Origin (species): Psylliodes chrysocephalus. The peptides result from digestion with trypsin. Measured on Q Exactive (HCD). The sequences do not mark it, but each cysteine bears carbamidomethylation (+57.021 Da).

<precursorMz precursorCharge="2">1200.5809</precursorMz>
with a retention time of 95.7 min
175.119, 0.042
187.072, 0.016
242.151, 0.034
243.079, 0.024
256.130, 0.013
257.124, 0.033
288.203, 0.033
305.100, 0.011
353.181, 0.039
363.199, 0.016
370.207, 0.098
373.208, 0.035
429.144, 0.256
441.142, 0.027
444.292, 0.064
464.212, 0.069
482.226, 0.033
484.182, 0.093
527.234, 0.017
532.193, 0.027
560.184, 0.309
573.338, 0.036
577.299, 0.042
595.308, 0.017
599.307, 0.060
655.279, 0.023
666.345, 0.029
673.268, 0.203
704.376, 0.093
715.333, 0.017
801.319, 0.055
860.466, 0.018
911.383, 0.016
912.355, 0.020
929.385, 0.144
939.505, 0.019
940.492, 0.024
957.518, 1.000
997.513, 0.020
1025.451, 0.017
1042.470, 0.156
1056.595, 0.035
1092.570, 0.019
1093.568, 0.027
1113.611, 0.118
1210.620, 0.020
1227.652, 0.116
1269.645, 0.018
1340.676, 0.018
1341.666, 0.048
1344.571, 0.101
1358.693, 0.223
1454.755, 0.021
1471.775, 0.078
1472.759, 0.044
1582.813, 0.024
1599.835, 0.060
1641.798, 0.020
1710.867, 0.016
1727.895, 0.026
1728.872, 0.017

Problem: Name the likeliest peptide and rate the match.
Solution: [Gln->pyro-Glu]-QMEGMLQQIMNGVPGVMEGVLR (99%)

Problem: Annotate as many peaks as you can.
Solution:
ion	m/z
y1	175.119
internal EG	187.072
internal LQ	242.151
b2	243.079
internal QQ	257.124
y2	288.203
internal LQQ	370.207
b4	429.144
y4	444.292
a5	532.193
b5	560.184
y5	573.338
b6	673.268
y6	704.376
b7	801.319
y8	860.466
b8-18	911.383
b8-17	912.355
b8	929.385
y9-18	939.505
y9-17	940.492
y9	957.518
b9-17	1025.451
b9	1042.470
y10	1056.595
y11	1113.611
y12-17	1210.620
y12	1227.652
y13-18	1340.676
y13-17	1341.666
b12	1344.571
y13	1358.693
y14-17	1454.755
y14	1471.775
y15-17	1582.813
y15	1599.835
y16-17	1710.867
y16	1727.895

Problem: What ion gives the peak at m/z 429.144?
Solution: Peak at m/z 429.144, assigned b4: the first 4 residues (QMEG), charge 1+.

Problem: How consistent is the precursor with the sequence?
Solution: Calc. m/z 1200.5808, error +0.1 ppm.

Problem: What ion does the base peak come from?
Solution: m/z 957.518 corresponds to y9, i.e. the last 9 residues (PGVMEGVLR), charge 1+.

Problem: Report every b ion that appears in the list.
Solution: b2, b4, b5, b6, b7, b8, b9 and b12.